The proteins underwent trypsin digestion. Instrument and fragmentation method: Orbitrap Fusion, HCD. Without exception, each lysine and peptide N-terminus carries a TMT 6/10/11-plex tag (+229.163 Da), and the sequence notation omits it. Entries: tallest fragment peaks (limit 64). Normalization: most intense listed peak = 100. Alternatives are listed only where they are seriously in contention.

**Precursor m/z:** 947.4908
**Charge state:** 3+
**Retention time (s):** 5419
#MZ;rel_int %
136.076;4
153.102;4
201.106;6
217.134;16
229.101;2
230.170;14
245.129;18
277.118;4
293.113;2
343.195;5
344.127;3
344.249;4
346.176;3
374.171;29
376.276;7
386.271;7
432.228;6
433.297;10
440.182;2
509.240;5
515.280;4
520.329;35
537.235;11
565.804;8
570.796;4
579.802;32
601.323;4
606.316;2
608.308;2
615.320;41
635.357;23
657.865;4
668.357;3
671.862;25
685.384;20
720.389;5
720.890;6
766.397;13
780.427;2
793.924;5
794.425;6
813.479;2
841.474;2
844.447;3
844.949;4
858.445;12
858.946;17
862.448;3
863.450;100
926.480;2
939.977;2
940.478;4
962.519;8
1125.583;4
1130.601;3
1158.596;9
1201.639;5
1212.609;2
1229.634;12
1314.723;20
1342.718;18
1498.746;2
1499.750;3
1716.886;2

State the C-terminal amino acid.
Lysine, K.

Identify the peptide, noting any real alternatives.
RPSDGVTSEALPFEYVPMDSGK
Certainty: 99%

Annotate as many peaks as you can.
mz,ion
136.076,immonium Y
201.106,PM-28 internal
217.134,PF-28 internal
229.101,PM internal
230.170,whole tag
245.129,PF internal
277.118,FE internal
293.113,EY internal
343.195,b4^2+
344.127,PMD internal
374.171,PFE internal
376.276,y1
386.271,b1
432.228,y6^2+
433.297,y2
440.182,FEY internal
515.280,b8^2+
520.329,y3
537.235,PFEY internal
570.796,b9-18^2+
579.802,b9^2+
606.316,b10-18^2+
615.320,b10^2+
635.357,y4
668.357,b4-17
671.862,b11^2+
685.384,b4
720.389,b12^2+
720.890,b12^2+ 13C
766.397,y5
793.924,b13^2+
794.425,b13^2+ 13C
813.479,a6
841.474,b6
858.445,b14^2+
858.946,b14^2+ 13C
863.450,y6
939.977,b15^2+
940.478,b15^2+ 13C
962.519,y7
1125.583,y8
1130.601,a9
1158.596,b9
1201.639,a10
1212.609,b10-17
1229.634,b10
1314.723,a11
1342.718,b11
1498.746,y11
1499.750,y11 13C

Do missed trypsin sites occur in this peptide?
Missed sites: 0.